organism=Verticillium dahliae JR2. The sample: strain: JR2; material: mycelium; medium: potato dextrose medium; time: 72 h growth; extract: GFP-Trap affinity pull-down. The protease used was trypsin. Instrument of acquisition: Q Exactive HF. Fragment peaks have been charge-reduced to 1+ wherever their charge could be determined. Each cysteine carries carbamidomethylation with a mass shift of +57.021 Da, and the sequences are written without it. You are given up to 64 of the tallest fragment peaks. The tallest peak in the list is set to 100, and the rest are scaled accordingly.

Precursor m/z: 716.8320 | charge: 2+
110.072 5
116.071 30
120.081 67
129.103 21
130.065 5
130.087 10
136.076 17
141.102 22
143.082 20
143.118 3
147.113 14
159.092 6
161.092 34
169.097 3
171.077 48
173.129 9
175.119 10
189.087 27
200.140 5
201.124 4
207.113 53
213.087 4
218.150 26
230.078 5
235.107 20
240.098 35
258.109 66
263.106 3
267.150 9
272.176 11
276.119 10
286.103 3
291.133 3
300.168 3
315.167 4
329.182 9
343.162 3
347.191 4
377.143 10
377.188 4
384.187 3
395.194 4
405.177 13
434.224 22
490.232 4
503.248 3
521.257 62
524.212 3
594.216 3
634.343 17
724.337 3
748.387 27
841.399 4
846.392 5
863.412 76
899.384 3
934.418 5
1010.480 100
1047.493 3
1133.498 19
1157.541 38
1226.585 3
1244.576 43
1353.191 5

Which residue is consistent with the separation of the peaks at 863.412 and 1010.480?
The separation is 147.068, consistent with phenylalanine (F) at residue mass 147.068.

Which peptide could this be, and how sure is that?
STSFFDNISSEAK
Confidence: near certain, 99%
Also possible: none close

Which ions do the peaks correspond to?
imm. F	120.081
y1-H2O	129.103
y1-NH3	130.087
y1	147.113
a2	161.092
b2-H2O	171.077
b2	189.087
y2-H2O	200.140
y2-NH3	201.124
SF-CO internal	207.113
y2	218.150
DN internal	230.078
SF internal	235.107
b3-H2O	258.109
b3	276.119
NIS internal	315.167
y3-H2O	329.182
DNI internal	343.162
y3	347.191
FDN internal	377.143
b4-H2O	405.177
y4	434.224
FDNI internal	490.232
y5-H2O	503.248
y5	521.257
FFDN internal	524.212
y6	634.343
y7	748.387
y8-NH3	846.392
y8	863.412
y9	1010.480
y10	1157.541
y11-H2O	1226.585
y11	1244.576

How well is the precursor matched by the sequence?
The mass error is -1.6 ppm, as the calculated m/z is 716.8332.